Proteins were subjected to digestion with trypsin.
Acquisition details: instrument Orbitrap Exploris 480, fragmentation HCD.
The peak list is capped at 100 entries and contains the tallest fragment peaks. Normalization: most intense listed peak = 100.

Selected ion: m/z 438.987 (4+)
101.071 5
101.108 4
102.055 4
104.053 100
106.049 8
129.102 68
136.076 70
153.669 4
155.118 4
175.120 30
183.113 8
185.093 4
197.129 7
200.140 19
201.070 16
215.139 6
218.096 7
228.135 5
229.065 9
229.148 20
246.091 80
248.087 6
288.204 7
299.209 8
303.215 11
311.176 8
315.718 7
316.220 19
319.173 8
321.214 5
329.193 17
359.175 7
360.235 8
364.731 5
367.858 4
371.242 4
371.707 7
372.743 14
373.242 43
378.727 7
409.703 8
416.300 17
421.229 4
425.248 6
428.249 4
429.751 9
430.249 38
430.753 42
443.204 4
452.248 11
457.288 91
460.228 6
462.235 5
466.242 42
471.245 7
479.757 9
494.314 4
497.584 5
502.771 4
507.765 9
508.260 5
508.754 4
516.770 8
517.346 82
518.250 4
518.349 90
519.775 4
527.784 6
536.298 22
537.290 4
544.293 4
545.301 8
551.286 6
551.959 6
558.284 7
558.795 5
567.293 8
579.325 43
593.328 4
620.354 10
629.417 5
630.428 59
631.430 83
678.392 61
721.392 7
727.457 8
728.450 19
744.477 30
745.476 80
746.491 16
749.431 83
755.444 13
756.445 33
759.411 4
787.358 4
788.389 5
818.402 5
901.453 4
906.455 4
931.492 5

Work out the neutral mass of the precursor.
A neutral mass of 1751.919 Da follows from (m/z − 1.00728) × 4.

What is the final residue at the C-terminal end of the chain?
Lysine, K.

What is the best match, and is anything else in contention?
VKDRGMMLTTYPGRK 99%

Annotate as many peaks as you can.
* 101.108 = Imm-K
* 104.053 = Imm-M
* 129.102 = y1-H2O
* 136.076 = Imm-Y
* 229.148 = y4 2+
* 303.215 = y2
* 360.235 = y3
* 409.703 = b7 2+
* 457.288 = y4
* 466.242 = b8 2+
* 507.765 = b9-H2O 2+
* 508.260 = b9-NH3 2+
* 516.770 = b9 2+
* 551.959 = y14 3+
* 558.284 = b10-H2O 2+
* 567.293 = b10 2+
* 620.354 = y5
* 721.392 = y6
* 818.402 = b7
* 931.492 = b8
Probably co-isolated: MNITIKR (2+, m/z 438.26): y1 175.120, b2 246.091, b3 359.175, y3 416.300, y4 517.346, y5 630.428, y6 744.477